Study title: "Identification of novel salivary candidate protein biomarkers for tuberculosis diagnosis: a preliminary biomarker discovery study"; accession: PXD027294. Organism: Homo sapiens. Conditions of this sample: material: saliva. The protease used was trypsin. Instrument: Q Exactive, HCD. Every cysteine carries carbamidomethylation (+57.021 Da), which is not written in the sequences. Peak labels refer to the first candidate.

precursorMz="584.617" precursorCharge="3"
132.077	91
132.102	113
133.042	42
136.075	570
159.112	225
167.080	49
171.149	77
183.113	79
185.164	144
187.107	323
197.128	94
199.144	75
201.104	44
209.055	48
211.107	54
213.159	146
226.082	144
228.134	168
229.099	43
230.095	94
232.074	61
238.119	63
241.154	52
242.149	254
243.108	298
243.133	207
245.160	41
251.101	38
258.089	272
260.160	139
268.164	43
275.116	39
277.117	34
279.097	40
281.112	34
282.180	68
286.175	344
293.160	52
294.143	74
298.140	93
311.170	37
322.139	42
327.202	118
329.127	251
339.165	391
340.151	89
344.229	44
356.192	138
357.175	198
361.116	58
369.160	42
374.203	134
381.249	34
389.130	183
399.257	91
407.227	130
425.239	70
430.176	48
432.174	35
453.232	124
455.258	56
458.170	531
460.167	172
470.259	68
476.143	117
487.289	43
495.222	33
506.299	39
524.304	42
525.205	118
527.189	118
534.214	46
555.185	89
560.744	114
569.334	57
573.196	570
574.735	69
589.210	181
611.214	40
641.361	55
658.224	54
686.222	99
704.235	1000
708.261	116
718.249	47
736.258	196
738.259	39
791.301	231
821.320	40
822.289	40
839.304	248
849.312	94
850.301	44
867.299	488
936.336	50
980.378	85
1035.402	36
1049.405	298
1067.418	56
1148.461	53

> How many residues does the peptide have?
Peptide length = 15 residues.

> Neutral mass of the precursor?
The value is 1750.829 Da, the product of (m/z − 1.00728) and 3.

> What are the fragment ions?
y1 132.102
y2 260.160
y3 374.203
y4 487.289
b2 229.099
b3 389.130
b4 460.167
b5 589.210
b6 704.235
b7 867.299
b8 980.378
b9 1067.418
y2-H2O 242.149
y2-NH3 243.133
y3-H2O 356.192
y3-NH3 357.175
y4-NH3 470.259
y5-NH3 569.334
b6-H2O 686.222
b9-H2O 1049.405
a2 201.104
a4 432.174
a7 839.304
SVV-H2O internal 268.164
SVV internal 286.175
VLN internal 327.202
PCA internal 329.127
CAE internal 361.116
LSVV internal 399.257
VLNQ internal 455.258
PCAE internal 458.170
CAED internal 476.143
PCAED internal 573.196
PCAEDY internal 736.258
Imm-C(cam) 133.042
Imm-Y 136.075

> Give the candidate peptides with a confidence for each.
MPCAEDYLSVVLNQL - 99%

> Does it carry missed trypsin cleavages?
Zero missed sites.

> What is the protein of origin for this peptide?
Albumin (ALB, P02768), residues 470 to 484.

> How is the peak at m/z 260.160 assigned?
It is y2 at m/z 260.160: the last 2 residues (QL), charge 1+.